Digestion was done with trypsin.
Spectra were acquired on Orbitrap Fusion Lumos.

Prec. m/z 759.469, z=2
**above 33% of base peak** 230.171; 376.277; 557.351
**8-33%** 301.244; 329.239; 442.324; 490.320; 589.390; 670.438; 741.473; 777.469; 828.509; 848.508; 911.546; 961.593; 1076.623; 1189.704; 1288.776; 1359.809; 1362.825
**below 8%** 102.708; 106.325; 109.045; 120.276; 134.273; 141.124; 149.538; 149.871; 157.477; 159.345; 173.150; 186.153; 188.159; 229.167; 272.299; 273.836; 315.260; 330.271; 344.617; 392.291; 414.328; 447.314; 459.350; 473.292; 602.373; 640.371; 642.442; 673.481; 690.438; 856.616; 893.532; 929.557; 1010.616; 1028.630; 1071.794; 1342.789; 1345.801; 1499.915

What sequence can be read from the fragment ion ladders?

Taking the precursor at m/z 759.469 with its charge of 2+, we get a neutral mass of 1516.923 Da.

Reading from the C-terminal end, the y series starts at water plus a proton (19.018):
y1 376.277: +357.259 = K(+229.16)
y2 490.320: +114.043 = N
y3 589.390: +99.070 = V
y4 690.438: +101.048 = T
y5 777.469: +87.031 = S
y6 848.508: +71.039 = A
y7 961.593: +113.085 = L/I
y8 1076.623: +115.030 = D
y9 1189.704: +113.081 = L/I
Step from the final y ion to the whole peptide (MH+): 328.23 = V with the terminal +229.16

Here is the b series, read from the N-terminus and starting from a proton (1.007):
b1 329.239: +328.232 = V with the terminal +229.16
b2 442.324: +113.085 = L/I
b3 557.351: +115.027 = D
b4 670.438: +113.087 = L/I
b5 741.473: +71.035 = A
b6 828.509: +87.036 = S
b7 929.557: +101.048 = T
b8 1028.630: +99.073 = V
How far from the last b ion to MH+ minus water? 471.29 = a gap that could be K(+229.16) + N

The peptide comes out as [+229.1629]-VLDIASTVNK[+229.1629], calculated mass 1516.923 Da. The ladders do not distinguish L from I.

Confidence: 99%
Explained peaks: y1 at 376.277; y2 at 490.320; y3 at 589.390; y4 at 690.438; y5 at 777.469; y6 at 848.508; y7 at 961.593; y8 at 1076.623; y9 at 1189.704; b1 at 329.239; b2 at 442.324; b3 at 557.351; b4 at 670.438; b5 at 741.473; b6 at 828.509; b7 at 929.557; b8 at 1028.630; y2-NH3 at 473.292; b7-H2O at 911.546; b8-H2O at 1010.616; a1 at 301.244; a2 at 414.328; a4 at 642.442; intact tag at 230.171